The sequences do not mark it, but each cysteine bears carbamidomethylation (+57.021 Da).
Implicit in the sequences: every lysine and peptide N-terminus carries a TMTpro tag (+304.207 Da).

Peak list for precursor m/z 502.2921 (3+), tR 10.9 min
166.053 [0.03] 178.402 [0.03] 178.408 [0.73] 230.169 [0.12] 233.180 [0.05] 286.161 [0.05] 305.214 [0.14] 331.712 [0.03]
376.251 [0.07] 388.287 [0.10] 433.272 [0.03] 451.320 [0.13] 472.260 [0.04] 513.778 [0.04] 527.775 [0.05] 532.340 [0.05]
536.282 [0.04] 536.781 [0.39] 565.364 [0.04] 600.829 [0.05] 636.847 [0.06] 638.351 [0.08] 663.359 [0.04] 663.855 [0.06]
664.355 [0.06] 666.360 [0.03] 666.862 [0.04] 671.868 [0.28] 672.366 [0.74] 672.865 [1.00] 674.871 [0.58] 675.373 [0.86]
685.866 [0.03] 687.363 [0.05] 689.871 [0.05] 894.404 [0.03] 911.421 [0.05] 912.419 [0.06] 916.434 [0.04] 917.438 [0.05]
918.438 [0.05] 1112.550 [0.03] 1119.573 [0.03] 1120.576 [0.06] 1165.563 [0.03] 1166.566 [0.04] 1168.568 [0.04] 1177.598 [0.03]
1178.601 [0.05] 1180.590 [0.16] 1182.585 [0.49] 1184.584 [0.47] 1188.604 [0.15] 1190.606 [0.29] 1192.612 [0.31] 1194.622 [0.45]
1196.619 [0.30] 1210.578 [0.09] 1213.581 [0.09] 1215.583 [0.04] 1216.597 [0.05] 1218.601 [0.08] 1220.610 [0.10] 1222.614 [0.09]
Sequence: unidentified
Neutral mass: 1503.854 Da

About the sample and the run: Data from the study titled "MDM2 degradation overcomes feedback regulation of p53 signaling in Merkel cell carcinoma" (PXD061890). Taxonomy: Homo sapiens. Proteolysis was carried out with trypsin. The peptide ions were fragmented by HCD; the mass spectrometer was Orbitrap Fusion Lumos.